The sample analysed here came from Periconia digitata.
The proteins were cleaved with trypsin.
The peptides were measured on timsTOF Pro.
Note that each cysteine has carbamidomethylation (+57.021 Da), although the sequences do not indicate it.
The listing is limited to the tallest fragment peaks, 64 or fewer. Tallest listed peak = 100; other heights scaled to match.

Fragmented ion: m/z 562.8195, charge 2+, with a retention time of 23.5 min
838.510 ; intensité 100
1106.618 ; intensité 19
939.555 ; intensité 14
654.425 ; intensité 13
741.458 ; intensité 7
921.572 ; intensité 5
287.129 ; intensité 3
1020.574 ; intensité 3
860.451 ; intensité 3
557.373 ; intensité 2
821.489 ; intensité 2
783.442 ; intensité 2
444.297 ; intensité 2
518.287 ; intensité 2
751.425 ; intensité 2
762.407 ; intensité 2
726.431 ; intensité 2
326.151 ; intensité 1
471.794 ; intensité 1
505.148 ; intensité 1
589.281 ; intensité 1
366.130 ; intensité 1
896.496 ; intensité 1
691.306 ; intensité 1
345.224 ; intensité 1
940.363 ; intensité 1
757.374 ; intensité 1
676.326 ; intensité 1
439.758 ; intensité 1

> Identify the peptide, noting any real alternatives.
- NATPSPLVLGR | firm

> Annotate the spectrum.
287.13 (b3+), 345.22 (y3+), 557.37 (y5+), 654.43 (y6+), 741.46 (y7+), 762.41 (b8-H2O+), 821.49 (y8-NH3+), 838.51 (y8+), 939.56 (y9+)

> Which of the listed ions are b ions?
b3.

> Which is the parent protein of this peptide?
Major facilitator superfamily (MFS) profile domain-containing protein (PDIGIT_LOCUS2994, A0A9W4U4Z9), residues 477 to 487.